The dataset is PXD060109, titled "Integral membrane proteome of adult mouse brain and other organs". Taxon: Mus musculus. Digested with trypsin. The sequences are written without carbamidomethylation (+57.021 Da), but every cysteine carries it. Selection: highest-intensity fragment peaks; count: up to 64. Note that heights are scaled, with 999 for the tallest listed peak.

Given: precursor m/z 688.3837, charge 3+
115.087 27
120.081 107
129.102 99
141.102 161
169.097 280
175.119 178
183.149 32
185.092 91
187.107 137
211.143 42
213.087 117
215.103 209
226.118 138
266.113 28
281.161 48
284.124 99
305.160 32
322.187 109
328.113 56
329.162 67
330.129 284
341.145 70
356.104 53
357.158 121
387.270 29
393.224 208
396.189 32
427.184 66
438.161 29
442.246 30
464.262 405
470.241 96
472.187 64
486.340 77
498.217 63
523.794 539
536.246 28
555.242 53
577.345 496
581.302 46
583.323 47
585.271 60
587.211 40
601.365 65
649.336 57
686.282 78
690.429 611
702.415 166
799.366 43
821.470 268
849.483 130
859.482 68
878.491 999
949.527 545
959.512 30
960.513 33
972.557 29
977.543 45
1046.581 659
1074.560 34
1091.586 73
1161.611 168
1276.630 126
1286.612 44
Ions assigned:
175.12	y1 +R
387.27	y3 +LV
486.34	y4 +V
601.37	y5 +D
702.42	y6 +T
849.48	y7 +F
977.54	y8 +Q
1091.59	y9 +N
649.34	b5
859.48	b7 +PI
972.56	b8 +I
960.51	y8-NH3
1074.56	y9-NH3
120.08	imm F
Potential peptides:
1. LKEMFPIINQFTDVLVR 90%
Modifications: none
Chemical formula: C96H155N23O25S
Calculated mass: 2062.1285 Da
Error: +0.4 ppm
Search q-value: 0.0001
From protein: Cytochrome P450 3A13 (Cyp3a13, Q64464)
Residues: 142-158
Organism: Mus musculus
Observed mass: 2062.129 Da
Order taken from the database: L1-F5, P6-I7, L15-V16